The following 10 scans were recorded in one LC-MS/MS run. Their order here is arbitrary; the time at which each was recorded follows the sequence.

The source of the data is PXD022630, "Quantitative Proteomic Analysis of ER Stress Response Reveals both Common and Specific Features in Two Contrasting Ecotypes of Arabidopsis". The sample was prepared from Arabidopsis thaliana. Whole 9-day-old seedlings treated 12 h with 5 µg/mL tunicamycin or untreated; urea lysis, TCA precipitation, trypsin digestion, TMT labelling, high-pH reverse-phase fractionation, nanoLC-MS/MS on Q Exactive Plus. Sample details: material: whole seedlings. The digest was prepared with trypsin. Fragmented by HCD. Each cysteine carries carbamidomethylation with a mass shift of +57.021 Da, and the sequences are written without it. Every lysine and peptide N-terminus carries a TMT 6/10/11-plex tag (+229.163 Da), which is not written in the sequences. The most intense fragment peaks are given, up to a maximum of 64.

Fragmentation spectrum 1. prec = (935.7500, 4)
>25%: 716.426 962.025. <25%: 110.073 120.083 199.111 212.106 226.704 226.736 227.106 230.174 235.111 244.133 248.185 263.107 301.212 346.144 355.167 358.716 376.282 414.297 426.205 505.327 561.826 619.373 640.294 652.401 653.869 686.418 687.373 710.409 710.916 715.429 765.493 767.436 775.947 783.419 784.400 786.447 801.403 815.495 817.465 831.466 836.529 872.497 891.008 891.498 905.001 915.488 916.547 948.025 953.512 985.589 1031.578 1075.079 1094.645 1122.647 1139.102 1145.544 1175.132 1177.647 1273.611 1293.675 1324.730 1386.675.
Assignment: AINTGWLHPSINQFNPEQAVDFDTVPNEK
Conf.: confident
Peak identities: 376.28: y1, 505.33: y2, 619.37: y3, 716.43: y4, 358.72: y4 2+, 815.50: y5, 916.55: y6, 1031.58: y7, 1293.68: y9, 301.21: b1, 414.30: b2, 686.42: b5, 872.50: b6, 985.59: b7, 1122.65: b8, 561.83: b8 2+, 653.87: b10 2+, 710.41: b11 2+, 767.44: b12 2+, 831.47: b13 2+, 905.00: b14 2+, 962.03: b15 2+, 1075.08: b17 2+, 1139.10: b18 2+, 953.51: b15-NH3 2+, 1094.65: a8, 199.11: internal-PE-CO, 212.11: internal-NP, 227.11: internal-PE, 235.11: internal-DF-CO, 263.11: internal-DF, 355.17: internal-PEQ, 426.21: internal-PEQA, 110.07: imm H, 120.08: imm F, 230.17: tag ion, 710.92: b11 2+ M+1
Eluted at 42.6 min

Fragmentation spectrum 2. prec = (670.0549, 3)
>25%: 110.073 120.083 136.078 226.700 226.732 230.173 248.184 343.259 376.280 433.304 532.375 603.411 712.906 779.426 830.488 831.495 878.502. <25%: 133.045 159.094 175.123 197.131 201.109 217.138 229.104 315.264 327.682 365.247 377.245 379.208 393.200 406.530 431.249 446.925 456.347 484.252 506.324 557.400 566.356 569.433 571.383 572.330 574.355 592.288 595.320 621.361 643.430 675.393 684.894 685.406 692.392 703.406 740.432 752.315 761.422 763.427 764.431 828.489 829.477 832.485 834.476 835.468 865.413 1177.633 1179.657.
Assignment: IYDASVLGEPMAVGK
Conf.: confident
Peak identities: 376.28: y1, 433.30: y2, 532.38: y3, 603.41: y4, 343.26: b1, 506.32: b2, 621.36: b3, 692.39: b4, 779.43: b5, 878.50: b6, 1177.63: b9, 685.41: y12-H2O 2+, 761.42: b5-H2O, 315.26: a1, 136.08: imm Y, 230.17: tag ion
Eluted at 36.9 min

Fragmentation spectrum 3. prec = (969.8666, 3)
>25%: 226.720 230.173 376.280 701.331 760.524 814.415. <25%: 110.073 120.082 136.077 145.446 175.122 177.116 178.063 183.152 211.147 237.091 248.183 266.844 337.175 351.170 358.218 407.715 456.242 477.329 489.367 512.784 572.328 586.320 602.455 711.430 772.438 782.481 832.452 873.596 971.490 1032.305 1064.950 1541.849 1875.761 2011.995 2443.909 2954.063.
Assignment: SCSHIPLFIYNEDNDIGTIIK
Conf.: confident
Peak identities: 376.28: y1, 489.37: y2, 602.46: y3, 760.52: y5, 873.60: y6, 701.33: b4, 351.17: b4 2+, 814.42: b5, 407.72: b5 2+, 456.24: b6 2+, 512.78: b7 2+, 586.32: b8 2+, 183.15: internal-IP-CO, 211.15: internal-IP, 358.22: internal-PLF, 110.07: imm H, 120.08: imm F, 136.08: imm Y, 230.17: tag ion
Eluted at 41.1 min

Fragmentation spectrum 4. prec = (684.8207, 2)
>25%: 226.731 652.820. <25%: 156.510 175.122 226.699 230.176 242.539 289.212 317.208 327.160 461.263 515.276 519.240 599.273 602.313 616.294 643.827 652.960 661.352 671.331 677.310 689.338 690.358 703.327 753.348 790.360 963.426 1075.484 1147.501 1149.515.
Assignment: SM[+15.9949]DSSPPCSR
Conf.: confident
Peak identities: 175.12: y1, 519.24: y4, 616.29: y5, 703.33: y6, 790.36: y7, 317.21: b1, 599.27: y5-NH3, 515.28: b3-CH4SO, 602.31: b4-CH4SO, 689.34: b5-CH4SO, 289.21: a1, 652.82: prec-CH4SO 2+, 230.18: tag ion
Eluted at 4.6 min

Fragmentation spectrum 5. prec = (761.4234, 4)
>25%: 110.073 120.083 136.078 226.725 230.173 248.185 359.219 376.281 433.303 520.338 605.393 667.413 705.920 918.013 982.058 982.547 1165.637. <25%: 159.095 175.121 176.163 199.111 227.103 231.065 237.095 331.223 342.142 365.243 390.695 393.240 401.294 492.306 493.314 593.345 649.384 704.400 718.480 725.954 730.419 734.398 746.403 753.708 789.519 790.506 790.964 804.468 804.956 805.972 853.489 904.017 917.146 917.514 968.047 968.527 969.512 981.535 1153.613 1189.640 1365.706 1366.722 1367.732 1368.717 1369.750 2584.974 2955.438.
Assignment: YVLLATYAERPTPEQIDDAFSGK
Conf.: confident
Peak identities: 376.28: y1, 433.30: y2, 520.34: y3, 667.41: y4, 393.24: b1, 492.31: b2, 605.39: b3, 718.48: b4, 789.52: b5, 804.47: b12 2+, 917.51: b14 2+, 981.54: b15 2+, 365.24: a1, 120.08: imm F, 136.08: imm Y, 230.17: tag ion, 804.96: b12 2+ M+1
Eluted at 40.2 min

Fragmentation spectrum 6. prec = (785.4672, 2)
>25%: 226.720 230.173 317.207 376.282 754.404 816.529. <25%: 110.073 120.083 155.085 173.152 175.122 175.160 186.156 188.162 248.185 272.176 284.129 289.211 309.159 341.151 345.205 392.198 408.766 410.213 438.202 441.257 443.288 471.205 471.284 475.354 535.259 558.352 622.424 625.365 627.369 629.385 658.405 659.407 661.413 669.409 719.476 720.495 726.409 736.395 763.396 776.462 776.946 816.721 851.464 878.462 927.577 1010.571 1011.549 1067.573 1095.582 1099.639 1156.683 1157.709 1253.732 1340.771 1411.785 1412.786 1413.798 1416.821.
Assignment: SPGPGEPPFVK
Conf.: confident
Peak identities: 376.28: y1, 475.35: y2, 622.42: y3, 719.48: y4, 816.53: y5, 408.77: y5 2+, 1099.64: y8, 1156.68: y9, 1253.73: y10, 627.37: y10 2+, 317.21: b1, 471.28: b3, 625.37: b5, 754.40: b6, 851.46: b7, 1095.58: b9, 927.58: y6-H2O, 736.40: b6-H2O, 289.21: a1, 443.29: a3, 726.41: a6, 776.46: prec-H2O 2+, 776.95: prec-NH3 2+, 155.09: internal-PG, 284.13: internal-PGE, 309.16: internal-PGPG, 341.15: internal-GPGE, 438.20: internal-PGPGE, 441.26: internal-PPFV, 535.26: internal-PGPGEP, 120.08: imm F, 230.17: tag ion
Eluted at 23.6 min

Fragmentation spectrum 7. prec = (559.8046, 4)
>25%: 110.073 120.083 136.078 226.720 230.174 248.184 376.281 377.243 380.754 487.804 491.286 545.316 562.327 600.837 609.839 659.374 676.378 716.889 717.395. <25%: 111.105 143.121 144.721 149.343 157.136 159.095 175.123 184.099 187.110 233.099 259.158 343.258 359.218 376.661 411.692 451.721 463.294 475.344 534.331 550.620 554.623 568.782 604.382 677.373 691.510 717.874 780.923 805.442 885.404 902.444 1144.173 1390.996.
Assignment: FNANQDVEDVDRIDK
Conf.: confident
Peak identities: 376.28: y1, 380.75: y4 2+, 487.80: y6 2+, 545.32: y7 2+, 609.84: y8 2+, 659.37: y9 2+, 716.89: y10 2+, 780.92: y11 2+, 377.24: b1, 491.29: b2, 562.33: b3, 676.38: b4, 600.84: y8-H2O 2+, 902.44: b6-NH3, 463.29: a2, 534.33: a3, 120.08: imm F, 230.17: tag ion, 677.37: b4 M+1, 717.40: y10 2+ M+1
Eluted at 22.4 min

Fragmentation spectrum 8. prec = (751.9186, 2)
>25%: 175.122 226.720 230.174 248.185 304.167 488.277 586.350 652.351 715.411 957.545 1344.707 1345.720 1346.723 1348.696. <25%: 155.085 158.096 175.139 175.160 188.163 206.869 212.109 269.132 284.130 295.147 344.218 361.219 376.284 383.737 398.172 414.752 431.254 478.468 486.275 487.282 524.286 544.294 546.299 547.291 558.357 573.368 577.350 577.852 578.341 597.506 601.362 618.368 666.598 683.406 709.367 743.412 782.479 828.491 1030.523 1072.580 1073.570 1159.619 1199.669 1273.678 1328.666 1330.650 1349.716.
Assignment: NSGINIEIEER
Conf.: confident
Peak identities: 175.12: y1, 304.17: y2, 546.30: y4, 1072.58: y9, 1159.62: y10, 344.22: b1, 431.25: b2, 488.28: b3, 601.36: b4, 715.41: b5, 828.49: b6, 957.55: b7, 1199.67: b9, 158.10: y1-NH3, 573.37: a4, 743.41: prec-NH3 2+, 230.17: tag ion
Eluted at 19.2 min

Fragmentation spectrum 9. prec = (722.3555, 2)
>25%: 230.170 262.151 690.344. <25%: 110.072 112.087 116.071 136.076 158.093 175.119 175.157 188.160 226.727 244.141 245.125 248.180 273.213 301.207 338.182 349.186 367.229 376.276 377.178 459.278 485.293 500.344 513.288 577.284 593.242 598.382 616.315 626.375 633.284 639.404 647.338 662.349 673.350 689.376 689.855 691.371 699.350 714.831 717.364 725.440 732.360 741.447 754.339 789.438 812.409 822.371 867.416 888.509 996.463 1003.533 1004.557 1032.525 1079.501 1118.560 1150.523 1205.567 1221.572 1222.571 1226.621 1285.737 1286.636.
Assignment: AM[+15.9949]EIVYDDSR
Conf.: probable
Peak identities: 175.12: y1, 262.15: y2, 377.18: y3, 754.34: y6, 867.42: y7, 996.46: y8, 301.21: b1, 577.28: b3, 789.44: b5, 158.09: y1-NH3, 244.14: y2-H2O, 245.13: y2-NH3, 1079.50: y9-CH4SO, 513.29: b3-CH4SO, 626.38: b4-CH4SO, 725.44: b5-CH4SO, 888.51: b6-CH4SO, 1003.53: b7-CH4SO, 1118.56: b8-CH4SO, 273.21: a1, 690.34: prec-CH4SO 2+, 112.09: imm R-NH3, 136.08: imm Y, 230.17: tag ion
Eluted at 11.6 min

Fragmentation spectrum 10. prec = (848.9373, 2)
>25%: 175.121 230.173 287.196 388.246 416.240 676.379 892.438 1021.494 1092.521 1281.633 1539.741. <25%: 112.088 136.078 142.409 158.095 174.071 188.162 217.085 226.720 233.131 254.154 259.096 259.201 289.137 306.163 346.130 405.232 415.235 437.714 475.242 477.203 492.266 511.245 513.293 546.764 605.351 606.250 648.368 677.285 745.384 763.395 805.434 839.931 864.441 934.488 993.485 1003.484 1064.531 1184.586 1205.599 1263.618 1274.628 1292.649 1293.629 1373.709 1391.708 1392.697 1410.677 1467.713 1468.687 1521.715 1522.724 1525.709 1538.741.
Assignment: GEPYSEEAISVMR
Conf.: confident
Peak identities: 175.12: y1, 306.16: y2, 405.23: y3, 492.27: y4, 605.35: y5, 805.43: y7, 934.49: y8, 1184.59: y10, 1281.63: y11, 1410.68: y12, 287.20: b1, 416.24: b2, 513.29: b3, 763.40: b5, 892.44: b6, 1021.49: b7, 1092.52: b8, 1205.60: b9, 1292.65: b10, 1391.71: b11, 158.10: y1-NH3, 289.14: y2-NH3, 475.24: y4-NH3, 1263.62: y11-H2O, 745.38: b5-H2O, 1274.63: b10-H2O, 1373.71: b11-H2O, 259.20: a1, 388.25: a2, 864.44: a6, 993.49: a7, 1064.53: a8, 839.93: prec-H2O 2+, 217.09: internal-SE, 259.10: internal-EE, 346.13: internal-SEE, 477.20: internal-EPYS, 606.25: internal-PYSEE, 677.29: internal-PYSEEA, 112.09: imm R-NH3, 136.08: imm Y, 230.17: tag ion, 1392.70: b11 M+1
Eluted at 23.3 min